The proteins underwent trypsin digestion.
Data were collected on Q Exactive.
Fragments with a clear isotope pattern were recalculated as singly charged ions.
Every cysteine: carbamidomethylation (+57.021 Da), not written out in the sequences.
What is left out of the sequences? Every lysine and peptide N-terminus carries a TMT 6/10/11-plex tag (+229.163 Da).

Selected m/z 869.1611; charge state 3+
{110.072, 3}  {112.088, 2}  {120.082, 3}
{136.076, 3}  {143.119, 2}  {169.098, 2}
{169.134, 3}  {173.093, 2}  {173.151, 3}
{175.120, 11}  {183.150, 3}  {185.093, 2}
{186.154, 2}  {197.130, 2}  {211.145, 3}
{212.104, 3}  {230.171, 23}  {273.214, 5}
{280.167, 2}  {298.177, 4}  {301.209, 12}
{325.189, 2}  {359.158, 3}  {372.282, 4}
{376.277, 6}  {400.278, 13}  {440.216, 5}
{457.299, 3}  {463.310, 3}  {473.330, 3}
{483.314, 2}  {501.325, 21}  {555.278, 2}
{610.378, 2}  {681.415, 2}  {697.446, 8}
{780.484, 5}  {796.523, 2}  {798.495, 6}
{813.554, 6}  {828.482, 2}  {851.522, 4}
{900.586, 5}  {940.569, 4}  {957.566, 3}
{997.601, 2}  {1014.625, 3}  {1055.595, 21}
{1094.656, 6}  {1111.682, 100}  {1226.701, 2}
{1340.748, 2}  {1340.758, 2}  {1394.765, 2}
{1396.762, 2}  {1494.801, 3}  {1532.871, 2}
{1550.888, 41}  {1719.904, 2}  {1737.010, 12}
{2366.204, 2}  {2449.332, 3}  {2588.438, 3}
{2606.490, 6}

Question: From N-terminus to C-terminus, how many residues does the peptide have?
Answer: Peptide length = 21 residues.

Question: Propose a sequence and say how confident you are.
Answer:
- AVTPVTAADPLNDPNSPLAKR, almost certain

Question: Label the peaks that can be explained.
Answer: 1111.682 y8; 1550.888 y12; 230.171 whole tag; 1055.595 b9; 501.325 b3; 400.278 b2; 301.209 b1; 175.120 y1; 697.446 b5; 798.495 b6; 813.554 y5; 1094.656 y8-NH3; 780.484 b6-H2O; 440.216 int. DPLN; 273.214 a1; 900.586 y6; 940.569 b8; 298.177 int. VTP; 851.522 b7-H2O; 372.282 a2; 1494.801 b13; 473.330 a3; 169.134 int. PV-CO; 211.145 int. PL; 183.150 int. PL-CO; 1014.625 y7; 212.104 int. PN; 359.158 int. TAAD; 197.130 int. PV; 555.278 int. PVTAAD; 325.189 int. PLN; 1226.701 y9; 280.167 int. VTP-H2O; 483.314 b3-H2O; 796.523 y5-NH3; 185.093 int. SP; 173.093 int. TA; 1532.871 y12-H2O; 997.601 y7-NH3; 112.088 imm. R-NH3; 1340.748 y10

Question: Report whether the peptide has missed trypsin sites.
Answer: Missed sites: 1, after K20.